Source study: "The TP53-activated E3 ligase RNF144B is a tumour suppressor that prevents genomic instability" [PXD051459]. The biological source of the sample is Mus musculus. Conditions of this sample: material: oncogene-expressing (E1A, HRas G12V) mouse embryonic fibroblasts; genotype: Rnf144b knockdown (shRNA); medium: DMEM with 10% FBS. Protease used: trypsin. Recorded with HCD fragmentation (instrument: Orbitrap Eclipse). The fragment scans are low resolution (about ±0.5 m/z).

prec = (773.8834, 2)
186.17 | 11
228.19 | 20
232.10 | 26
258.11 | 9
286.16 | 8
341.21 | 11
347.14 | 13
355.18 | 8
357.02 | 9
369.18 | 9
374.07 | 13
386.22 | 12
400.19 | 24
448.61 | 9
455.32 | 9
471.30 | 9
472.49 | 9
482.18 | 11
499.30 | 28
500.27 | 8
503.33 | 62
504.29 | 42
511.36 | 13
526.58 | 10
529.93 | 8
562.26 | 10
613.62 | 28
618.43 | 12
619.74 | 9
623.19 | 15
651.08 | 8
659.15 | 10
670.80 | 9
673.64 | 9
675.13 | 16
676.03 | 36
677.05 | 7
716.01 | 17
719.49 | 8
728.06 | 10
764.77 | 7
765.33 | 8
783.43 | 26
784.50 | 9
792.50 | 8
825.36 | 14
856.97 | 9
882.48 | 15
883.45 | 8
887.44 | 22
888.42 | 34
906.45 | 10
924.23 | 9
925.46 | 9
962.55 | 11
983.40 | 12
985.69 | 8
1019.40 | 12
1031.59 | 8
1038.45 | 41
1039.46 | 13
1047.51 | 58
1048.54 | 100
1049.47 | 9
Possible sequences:
* GDINVC(+57.02)IVGDPSTAK as its M+1 isotope | 0.85
* TRPGSGGGGC(+57.02)C(+57.02)VILR | 0.10
More than one peptide fits the precursor and some of the fragments.
Modified residues: carbamidomethylation on C6
Chemical formula: C64H108N18O24S
Calculated mass: 1544.7505 Da
Matched intensity: 25%
Cleavages seen: 6 of 14
Order taken from the database: G1-I3, I7-G9, P11-K15
Fragment ions, assuming the first: a3 258.11; b3 286.16; b4 400.19; a5 471.30; b5-17 482.18; b5 499.30; b5 isotope 500.27; y5 503.33; y6 618.43; b6 659.15; y9 887.44; y10 1047.51